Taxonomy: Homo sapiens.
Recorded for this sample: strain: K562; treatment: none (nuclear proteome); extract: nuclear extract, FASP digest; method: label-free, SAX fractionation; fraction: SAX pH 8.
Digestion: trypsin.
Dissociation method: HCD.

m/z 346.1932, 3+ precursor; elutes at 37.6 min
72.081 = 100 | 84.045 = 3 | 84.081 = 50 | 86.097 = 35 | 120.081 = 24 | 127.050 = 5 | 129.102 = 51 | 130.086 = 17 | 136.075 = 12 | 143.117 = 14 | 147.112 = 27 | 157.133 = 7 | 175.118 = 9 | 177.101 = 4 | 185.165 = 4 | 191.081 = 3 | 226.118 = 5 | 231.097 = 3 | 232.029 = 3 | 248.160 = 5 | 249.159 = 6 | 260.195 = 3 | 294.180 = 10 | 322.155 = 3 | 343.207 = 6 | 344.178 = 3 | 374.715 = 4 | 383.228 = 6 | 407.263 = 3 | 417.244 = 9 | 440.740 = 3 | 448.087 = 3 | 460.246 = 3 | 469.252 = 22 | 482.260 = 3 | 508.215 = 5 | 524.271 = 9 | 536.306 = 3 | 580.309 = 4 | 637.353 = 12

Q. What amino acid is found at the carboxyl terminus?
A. It is lysine (K).

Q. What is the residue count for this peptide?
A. 9 residues.

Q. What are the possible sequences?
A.
1. VGDKTELFK: 0.99

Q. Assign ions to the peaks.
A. imm(V) at 72.081 | a2 at 129.102 | imm(K-NH3) at 84.081 | imm(L/I) at 86.097 | y1 at 147.112 | imm(F) at 120.081 | y8++ at 469.252 | y1-NH3 at 130.086 | y5 at 637.353 | y2 at 294.180 | y6++ at 383.228 | y6-NH3++ at 374.715 | y3 at 407.263 | imm(E-H2O) at 84.045 | y8-H2O++ at 460.246 | int. TE at 231.097 | int. TEL at 344.178 | y4 at 536.306 | y7++ at 440.740

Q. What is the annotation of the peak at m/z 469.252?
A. Ion y8++ is the peak at m/z 469.252: the last 8 residues (GDKTELFK), charge 2+.

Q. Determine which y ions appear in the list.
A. y1, y2, y3, y4, y5, y6, y7 and y8.